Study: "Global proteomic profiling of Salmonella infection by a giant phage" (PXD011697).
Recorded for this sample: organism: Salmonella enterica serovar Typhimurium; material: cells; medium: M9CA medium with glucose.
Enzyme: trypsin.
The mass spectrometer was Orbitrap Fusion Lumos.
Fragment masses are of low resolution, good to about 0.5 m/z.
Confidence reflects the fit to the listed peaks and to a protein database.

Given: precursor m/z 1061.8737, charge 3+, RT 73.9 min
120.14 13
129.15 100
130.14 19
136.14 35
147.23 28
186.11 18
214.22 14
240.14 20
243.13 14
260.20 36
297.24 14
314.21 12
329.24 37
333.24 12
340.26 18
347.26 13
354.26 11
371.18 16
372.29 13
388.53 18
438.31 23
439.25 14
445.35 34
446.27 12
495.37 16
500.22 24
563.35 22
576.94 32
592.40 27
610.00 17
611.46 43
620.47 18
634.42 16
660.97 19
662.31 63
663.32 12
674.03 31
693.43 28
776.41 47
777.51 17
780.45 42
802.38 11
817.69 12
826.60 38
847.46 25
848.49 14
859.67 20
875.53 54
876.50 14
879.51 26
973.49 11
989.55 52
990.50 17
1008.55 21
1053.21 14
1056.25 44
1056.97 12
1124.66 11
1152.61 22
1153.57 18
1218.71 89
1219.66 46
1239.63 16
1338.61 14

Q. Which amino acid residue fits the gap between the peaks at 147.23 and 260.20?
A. The gap amounts to 112.97; the matching residue is leucine or isoleucine (L/I) at residue mass 113.08.

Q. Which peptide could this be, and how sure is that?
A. RGDYAVNVNYSVQNAGEKPLEVSTFGQLK (0.99)

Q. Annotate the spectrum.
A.
imm F	120.14
a1 or y1-18	129.15
imm Y	136.14
y1	147.23
a2	186.11
b2	214.22
y2	260.20
b3	329.24
y6^2	347.26
b8^2	438.31
y4	445.35
y4 isotope	446.27
b9^2	495.37
b5	563.35
b10^2	576.94
y5	592.40
b11^2	620.47
b6	662.31
b6 isotope	663.32
y12^2	674.03
y6	693.43
b7	776.41
b7 isotope	777.51
y7	780.45
y15^2 or b22^3	802.38
b15^2	826.60
a8	847.46
y16^2	859.67
b8	875.53
b8 isotope	876.50
y8	879.51
y18^2	973.49
b9	989.55
b9 isotope	990.50
y9	1008.55
precursor-18^3	1056.25
b10	1152.61
b10 isotope	1153.57
y11	1218.71
y11 isotope	1219.66
b11	1239.63
b12	1338.61

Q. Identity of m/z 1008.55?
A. It is y9 at m/z 1008.55: the last 9 residues (EVSTFGQLK), charge 1+.

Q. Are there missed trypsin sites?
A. Number missed: 1, directly after R1.